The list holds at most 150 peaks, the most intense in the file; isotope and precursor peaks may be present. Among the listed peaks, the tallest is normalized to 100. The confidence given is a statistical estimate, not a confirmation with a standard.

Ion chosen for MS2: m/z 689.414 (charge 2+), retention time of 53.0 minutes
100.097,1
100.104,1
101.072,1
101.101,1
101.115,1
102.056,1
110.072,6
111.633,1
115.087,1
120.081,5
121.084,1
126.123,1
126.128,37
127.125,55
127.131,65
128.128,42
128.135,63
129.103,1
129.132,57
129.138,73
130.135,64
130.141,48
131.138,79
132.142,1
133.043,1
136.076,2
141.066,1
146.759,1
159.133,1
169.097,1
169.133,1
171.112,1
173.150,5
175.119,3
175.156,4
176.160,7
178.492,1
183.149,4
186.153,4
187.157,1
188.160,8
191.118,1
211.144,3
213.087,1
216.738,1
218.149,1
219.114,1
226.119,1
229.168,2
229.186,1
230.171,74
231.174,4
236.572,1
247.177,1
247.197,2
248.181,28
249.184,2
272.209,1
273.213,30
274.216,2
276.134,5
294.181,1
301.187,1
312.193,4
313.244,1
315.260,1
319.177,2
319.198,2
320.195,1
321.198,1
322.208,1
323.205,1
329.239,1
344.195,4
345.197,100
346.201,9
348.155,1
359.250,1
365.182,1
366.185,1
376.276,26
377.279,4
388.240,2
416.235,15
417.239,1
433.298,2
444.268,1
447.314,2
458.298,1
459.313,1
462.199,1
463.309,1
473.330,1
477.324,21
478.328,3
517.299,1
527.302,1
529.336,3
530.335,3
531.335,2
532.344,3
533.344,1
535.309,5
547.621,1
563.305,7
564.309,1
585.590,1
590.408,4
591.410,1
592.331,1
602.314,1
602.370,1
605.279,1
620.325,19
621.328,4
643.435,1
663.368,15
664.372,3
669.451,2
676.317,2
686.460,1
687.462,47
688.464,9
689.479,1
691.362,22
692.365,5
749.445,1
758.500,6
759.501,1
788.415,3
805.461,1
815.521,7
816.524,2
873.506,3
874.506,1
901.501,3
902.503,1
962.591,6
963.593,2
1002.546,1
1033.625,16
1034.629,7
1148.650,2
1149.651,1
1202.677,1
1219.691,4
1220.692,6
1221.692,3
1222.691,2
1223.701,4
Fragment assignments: 376.276 (y1); 477.324 (y2); 590.408 (y3); 687.462 (y4); 758.500 (y5); 815.521 (y6); 962.591 (y7); 1033.625 (y8); 345.197 (b1); 416.235 (b2); 563.305 (b3); 620.325 (b4); 691.362 (b5); 788.415 (b6); 901.501 (b7); 1002.546 (b8); 359.250 (y1-17); 459.313 (y2-18); 669.451 (y4-18); 602.314 (b4-18); 388.240 (a2); 535.309 (a3); 592.331 (a4); 663.368 (a5); 873.506 (a7); 169.097 (int AP); 183.149 (int PL-28); 191.118 (int AF-28); 211.144 (int PL); 219.114 (int AF); 226.119 (int GAP); 276.134 (int AFG); 294.181 (int PLT-18); 312.193 (int PLT); 120.081 (imm. F); 230.171 (cleaved tag); 126.123 (reporter ion); 126.128 (reporter ion); 127.125 (reporter ion); 127.131 (reporter ion); 128.128 (reporter ion); 128.135 (reporter ion); 129.132 (reporter ion); 129.138 (reporter ion); 130.135 (reporter ion); 130.141 (reporter ion); 131.138 (reporter ion); 121.084 (imm. F isotope); 132.142 (reporter ion isotope); 231.174 (cleaved tag isotope); 346.201 (b1 isotope); 377.279 (y1 isotope); 417.239 (b2 isotope); 478.328 (y2 isotope); 564.309 (b3 isotope); 591.410 (y3 isotope); 621.328 (b4 isotope); 664.372 (a5 isotope); 688.464 (y4 isotope); 692.365 (b5 isotope); 759.501 (y5 isotope); 816.524 (y6 isotope); 874.506 (a7 isotope); 902.503 (b7 isotope); 963.593 (y7 isotope); 1034.629 (y8 isotope)
Candidate peptides:
#1 (tmt)-N(deam)AFGAPLTK(tmt) 99%
Modified residues: a TMT 6/10/11-plex tag on the N-terminus, deamidation on N1 and a TMT 6/10/11-plex tag on K9 | Chemical formula: C58[13C]8H106N12[15N]2O17 | Explained intensity: 85% | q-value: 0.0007 | Protein match: Short-chain specific acyl-CoA dehydrogenase, mitochondrial (Acads, Q07417) | Species: Mus musculus | Observed mass: 1376.813 Da | Stretches of unproven order: none

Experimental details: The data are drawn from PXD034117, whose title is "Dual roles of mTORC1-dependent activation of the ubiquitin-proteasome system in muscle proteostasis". The sample was sourced from Mus musculus. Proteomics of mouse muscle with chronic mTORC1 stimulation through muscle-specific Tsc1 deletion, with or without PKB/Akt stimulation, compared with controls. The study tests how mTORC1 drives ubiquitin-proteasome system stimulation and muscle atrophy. Sample details: material: skeletal muscle. Cleaved with trypsin. Instrument = Q Exactive HF.